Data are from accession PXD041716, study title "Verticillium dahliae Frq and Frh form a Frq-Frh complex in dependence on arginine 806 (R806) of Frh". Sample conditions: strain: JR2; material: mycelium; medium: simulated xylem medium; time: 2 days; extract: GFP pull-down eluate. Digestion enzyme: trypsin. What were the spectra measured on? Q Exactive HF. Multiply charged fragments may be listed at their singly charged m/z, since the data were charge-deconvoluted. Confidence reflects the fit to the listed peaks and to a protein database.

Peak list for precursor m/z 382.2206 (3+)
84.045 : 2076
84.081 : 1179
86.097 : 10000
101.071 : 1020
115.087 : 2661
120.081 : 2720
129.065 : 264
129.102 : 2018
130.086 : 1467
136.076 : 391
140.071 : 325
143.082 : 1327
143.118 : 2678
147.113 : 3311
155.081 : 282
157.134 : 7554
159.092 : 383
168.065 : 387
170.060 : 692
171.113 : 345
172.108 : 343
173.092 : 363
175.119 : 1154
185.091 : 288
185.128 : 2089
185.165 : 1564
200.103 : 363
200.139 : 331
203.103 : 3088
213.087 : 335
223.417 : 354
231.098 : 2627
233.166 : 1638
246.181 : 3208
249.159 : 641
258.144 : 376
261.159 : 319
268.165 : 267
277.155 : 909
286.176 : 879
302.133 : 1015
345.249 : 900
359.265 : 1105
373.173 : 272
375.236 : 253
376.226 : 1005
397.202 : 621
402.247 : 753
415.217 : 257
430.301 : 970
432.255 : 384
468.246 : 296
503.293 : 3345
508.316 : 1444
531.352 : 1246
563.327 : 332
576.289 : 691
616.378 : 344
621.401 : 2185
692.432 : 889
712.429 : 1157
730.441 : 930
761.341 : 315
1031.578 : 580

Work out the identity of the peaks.
* 84.045 = imm. E-H2O
* 84.081 = imm. K-NH3
* 86.097 = imm. L/I
* 101.071 = imm. Q
* 129.102 = y1-H2O
* 130.086 = y1-NH3
* 147.113 = y1
* 155.081 = int. TA-H2O
* 157.134 = a2
* 172.108 = int. AQ-CO
* 173.092 = int. TA
* 185.128 = b2
* 200.103 = int. AQ
* 203.103 = int. TE-CO
* 213.087 = int. TE-H2O
* 231.098 = int. TE
* 246.181 = y2
* 268.165 = b3-H2O
* 286.176 = b3
* 302.133 = int. TEA
* 359.265 = y3
* 397.202 = b4-H2O
* 415.217 = b4
* 430.301 = y4
* 468.246 = b5-H2O
* 531.352 = y5
* 712.429 = y7-H2O
* 730.441 = y7

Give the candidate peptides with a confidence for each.
1) AITEAQTAIVK (prob. 0.90)